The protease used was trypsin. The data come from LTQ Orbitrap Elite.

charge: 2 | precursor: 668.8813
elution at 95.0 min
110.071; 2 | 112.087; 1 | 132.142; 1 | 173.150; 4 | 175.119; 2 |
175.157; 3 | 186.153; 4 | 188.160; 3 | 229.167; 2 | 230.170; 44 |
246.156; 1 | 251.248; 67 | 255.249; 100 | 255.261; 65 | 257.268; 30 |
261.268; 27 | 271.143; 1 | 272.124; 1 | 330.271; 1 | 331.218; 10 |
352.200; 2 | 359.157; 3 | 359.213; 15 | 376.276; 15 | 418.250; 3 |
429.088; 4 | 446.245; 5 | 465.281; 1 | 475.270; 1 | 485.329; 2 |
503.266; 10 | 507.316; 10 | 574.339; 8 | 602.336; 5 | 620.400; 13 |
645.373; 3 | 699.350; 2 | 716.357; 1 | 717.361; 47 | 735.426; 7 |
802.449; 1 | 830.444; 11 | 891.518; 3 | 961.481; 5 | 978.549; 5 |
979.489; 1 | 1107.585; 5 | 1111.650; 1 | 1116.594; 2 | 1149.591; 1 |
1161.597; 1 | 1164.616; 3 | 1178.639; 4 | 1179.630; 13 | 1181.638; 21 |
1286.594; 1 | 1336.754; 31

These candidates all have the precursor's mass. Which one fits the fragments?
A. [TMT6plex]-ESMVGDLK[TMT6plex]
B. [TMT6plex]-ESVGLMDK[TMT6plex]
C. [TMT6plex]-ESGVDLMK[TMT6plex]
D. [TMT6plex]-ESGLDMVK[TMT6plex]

[TMT6plex]-ESGVDLMK[TMT6plex], choice C.

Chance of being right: 99%
Peak annotations: 376.276 = y1+, 507.316 = y2+, 620.400 = y3+, 735.426 = y4+, 891.518 = y6+, 978.549 = y7+, 359.213 = b1+, 446.245 = b2+, 503.266 = b3+, 602.336 = b4+, 717.361 = b5+, 830.444 = b6+, 961.481 = b7+, 699.350 = b5-H2O+, 331.218 = a1+, 418.250 = a2+, 475.270 = a3+, 574.339 = a4+, 802.449 = a6+, 1336.754 = precursor+, 272.124 = internal GVD, 359.157 = internal SGVD, 230.170 = intact tag